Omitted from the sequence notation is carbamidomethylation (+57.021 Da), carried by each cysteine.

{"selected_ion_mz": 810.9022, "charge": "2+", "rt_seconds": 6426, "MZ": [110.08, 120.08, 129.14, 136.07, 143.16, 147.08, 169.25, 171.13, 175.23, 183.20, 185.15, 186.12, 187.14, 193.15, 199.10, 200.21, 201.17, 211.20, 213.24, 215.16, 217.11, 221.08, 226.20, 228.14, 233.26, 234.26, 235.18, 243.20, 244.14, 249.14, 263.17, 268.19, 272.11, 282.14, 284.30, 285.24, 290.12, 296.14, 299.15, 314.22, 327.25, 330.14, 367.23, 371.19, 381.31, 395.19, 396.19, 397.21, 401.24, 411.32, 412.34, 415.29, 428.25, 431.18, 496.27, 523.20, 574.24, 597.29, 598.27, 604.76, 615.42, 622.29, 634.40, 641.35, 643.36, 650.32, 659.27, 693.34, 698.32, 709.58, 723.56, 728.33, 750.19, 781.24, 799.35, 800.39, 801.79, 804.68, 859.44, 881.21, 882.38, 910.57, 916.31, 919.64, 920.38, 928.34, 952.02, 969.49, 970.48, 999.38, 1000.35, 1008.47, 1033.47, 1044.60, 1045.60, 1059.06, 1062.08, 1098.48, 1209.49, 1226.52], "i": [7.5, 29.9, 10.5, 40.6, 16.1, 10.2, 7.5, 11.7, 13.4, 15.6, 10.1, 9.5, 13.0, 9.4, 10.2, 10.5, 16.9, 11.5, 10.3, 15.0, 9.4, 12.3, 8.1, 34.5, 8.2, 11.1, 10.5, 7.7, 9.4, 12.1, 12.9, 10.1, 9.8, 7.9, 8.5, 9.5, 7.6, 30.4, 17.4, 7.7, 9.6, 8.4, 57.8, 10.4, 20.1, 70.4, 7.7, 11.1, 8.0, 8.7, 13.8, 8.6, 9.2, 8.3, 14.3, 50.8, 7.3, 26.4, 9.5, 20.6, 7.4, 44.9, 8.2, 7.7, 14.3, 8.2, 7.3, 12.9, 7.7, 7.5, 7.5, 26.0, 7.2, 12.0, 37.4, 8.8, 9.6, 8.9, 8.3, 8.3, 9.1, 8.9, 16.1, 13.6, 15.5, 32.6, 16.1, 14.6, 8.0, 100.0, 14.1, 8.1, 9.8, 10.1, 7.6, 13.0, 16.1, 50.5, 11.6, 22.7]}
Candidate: not identified
Neutral mass: 1619.790 Da

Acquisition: Sample from Salmonella phage SPN3US. Experimental condition: material: cells; medium: M9CA medium with glucose. Cleavage enzyme: trypsin. Instrument of acquisition: Orbitrap Fusion Lumos. Low-resolution MS/MS; allow 0.5 m/z on fragment masses.